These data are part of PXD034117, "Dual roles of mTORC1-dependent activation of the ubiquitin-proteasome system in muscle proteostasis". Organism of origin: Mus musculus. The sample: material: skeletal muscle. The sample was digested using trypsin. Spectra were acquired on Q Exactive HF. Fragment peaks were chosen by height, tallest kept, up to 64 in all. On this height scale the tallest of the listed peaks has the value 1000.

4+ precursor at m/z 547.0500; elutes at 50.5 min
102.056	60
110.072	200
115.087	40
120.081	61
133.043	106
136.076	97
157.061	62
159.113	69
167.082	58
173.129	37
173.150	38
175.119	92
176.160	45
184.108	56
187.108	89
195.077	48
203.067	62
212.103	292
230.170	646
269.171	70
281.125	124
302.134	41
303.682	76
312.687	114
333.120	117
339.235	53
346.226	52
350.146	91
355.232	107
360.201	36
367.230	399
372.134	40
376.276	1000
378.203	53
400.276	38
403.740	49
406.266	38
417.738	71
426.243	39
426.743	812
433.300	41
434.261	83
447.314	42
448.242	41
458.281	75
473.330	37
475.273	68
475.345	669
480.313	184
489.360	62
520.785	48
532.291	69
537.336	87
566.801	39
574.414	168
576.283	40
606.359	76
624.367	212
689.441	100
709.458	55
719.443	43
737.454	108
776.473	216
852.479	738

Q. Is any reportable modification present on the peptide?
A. Yes, a TMT 6/10/11-plex tag on the N-terminus, carbamidomethylation on C9 and a TMT 6/10/11-plex tag on K16.

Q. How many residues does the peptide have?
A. Residues: 16.

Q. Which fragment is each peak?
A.
376.276: y1 +K(+229.16)
475.345: y2 +V
574.414: y3 +V
689.441: y4 +D
776.473: y5 +S
367.230: b1 +(+229.16)-H
480.313: b2 +I
537.336: b3 +G
269.171: b3++
624.367: b4 +S
312.687: b4++
737.454: b5 +I
852.479: b6 +D
426.743: b6++
475.273: b7++ +P
532.291: b8++ +N
606.359: b4-H2O
303.682: b4-H2O++
719.443: b5-H2O
417.738: b6-H2O++
339.235: a1
709.458: a5
159.113: internal SV-CO
184.108: internal PN-CO
187.108: internal SV
203.067: internal SD
212.103: internal PN
302.134: internal VSD
372.134: internal PNC(+57.02)
110.072: H immonium
133.043: C(cam) immonium
230.170: tag ion

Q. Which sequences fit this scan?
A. (+229.16)-HIGSIDPNC(+57.02)SVSDVVK(+229.16), probability 99%

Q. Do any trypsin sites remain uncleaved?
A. No site was missed.